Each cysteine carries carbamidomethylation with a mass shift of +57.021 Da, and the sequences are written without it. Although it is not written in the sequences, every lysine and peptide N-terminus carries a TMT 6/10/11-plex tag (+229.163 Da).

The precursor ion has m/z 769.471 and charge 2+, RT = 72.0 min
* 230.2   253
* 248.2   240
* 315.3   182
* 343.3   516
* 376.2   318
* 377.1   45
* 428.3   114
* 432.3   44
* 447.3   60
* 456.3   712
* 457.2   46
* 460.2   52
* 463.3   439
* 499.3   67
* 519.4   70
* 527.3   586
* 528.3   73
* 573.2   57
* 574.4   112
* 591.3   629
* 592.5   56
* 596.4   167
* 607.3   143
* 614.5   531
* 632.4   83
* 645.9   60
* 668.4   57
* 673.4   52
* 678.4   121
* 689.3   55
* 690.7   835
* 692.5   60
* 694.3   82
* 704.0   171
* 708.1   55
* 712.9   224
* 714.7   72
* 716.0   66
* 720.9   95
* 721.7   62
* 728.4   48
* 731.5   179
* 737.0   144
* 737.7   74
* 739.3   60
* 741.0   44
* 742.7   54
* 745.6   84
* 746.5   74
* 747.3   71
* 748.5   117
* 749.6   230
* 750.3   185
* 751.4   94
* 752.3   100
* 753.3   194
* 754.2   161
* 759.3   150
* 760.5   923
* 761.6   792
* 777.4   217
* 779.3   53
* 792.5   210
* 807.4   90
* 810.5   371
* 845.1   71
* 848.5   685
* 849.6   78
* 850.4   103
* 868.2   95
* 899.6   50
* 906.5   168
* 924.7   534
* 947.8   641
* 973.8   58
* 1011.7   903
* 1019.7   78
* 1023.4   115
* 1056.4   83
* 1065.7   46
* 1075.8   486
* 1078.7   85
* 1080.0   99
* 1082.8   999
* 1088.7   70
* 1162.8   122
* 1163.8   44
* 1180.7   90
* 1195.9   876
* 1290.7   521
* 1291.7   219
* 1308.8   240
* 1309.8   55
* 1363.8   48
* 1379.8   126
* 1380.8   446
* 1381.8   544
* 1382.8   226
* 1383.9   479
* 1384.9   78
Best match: LLASYAVQSK
ID confidence: 99%
Theoretical neutral mass: 1536.9281 Da
Explained intensity: 60%
Cleavages seen: 9 of 9
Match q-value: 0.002
Organism: Homo sapiens
Cleavage: one end was not made by the enzyme
Stretches of unproven order: none
Assignments: 376.2 = y1, 463.3 = y2, 591.3 = y3, 690.7 = y4, 761.6 = y5, 924.7 = y6, 1011.7 = y7, 1082.8 = y8, 1195.9 = y9, 343.3 = b1, 456.3 = b2, 527.3 = b3, 614.5 = b4, 777.4 = b5, 848.5 = b6, 947.8 = b7, 1075.8 = b8, 1162.8 = b9, 574.4 = y3-NH3, 673.4 = y4-NH3, 906.5 = y6-H2O, 1065.7 = y8-NH3, 596.4 = b4-H2O, 315.3 = a1, 428.3 = a2, 749.6 = a5, 760.5 = precursor-H2O^2, 377.1 = y1 isotope, 457.2 = b2 isotope, 528.3 = b3 isotope, 592.5 = y3 isotope, 849.6 = b6 isotope, 1163.8 = b9 isotope

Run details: The sample analysed here came from Homo sapiens. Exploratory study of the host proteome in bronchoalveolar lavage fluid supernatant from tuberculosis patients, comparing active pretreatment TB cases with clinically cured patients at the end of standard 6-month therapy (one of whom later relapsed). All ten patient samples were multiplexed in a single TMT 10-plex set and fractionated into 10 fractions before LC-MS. Sample conditions: material: bronchoalveolar lavage fluid supernatant; mixed groups: active TB pretreatment and end of treatment in one TMT set; extract: albumin and IgG depleted, C18 StageTip fractionated peptides; fraction: fraction 9. Proteins were subjected to digestion with trypsin. Fragmentation by CID; spectra measured on Orbitrap Fusion Lumos. The fragment scans are low resolution (about ±0.5 m/z).